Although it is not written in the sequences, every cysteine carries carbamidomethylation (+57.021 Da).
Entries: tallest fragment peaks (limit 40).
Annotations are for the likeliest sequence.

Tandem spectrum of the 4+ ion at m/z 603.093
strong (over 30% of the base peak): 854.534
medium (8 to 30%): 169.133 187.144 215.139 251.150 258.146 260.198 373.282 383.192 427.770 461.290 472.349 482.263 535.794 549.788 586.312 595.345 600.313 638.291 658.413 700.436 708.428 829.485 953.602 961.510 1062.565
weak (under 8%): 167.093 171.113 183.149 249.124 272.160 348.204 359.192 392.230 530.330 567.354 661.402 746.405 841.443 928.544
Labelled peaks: 260.198 is y2, 373.282 is y3, 187.144 is y3++, 472.349 is y4, 658.413 is y6, 854.534 is y8, 427.770 is y8++, 953.602 is y9, 746.405 is y14++, 258.146 is b3, 359.192 is b4, 171.113 is int. GL, 215.139 is int. LT, 251.150 is int. LH, 272.160 is int. GLT, 348.204 is int. PLH, 383.192 is int. PVAD, 461.290 is int. PLHL, 482.263 is int. PVADV, 595.345 is int. PVADVL
Potential peptides:
1. SGLTPLHLVSQEGHVPVADVLIK (confidence 0.90)
Modified residues: none
Share of listed intensity explained: 63%
Cleavages seen: 9 of 22
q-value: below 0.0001
Protein: Ankyrin-1 (Ank1, Q02357)
Position in protein: 663-685
Species: Mus musculus
Measured neutral mass: 2408.343 Da

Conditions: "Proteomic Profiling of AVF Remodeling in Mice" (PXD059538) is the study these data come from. The sample analysed here came from Mus musculus. Recorded for this sample: material: inferior vena cava tissue; time: postoperative day 7. Digested with trypsin. Analysis was carried out on Q Exactive HF.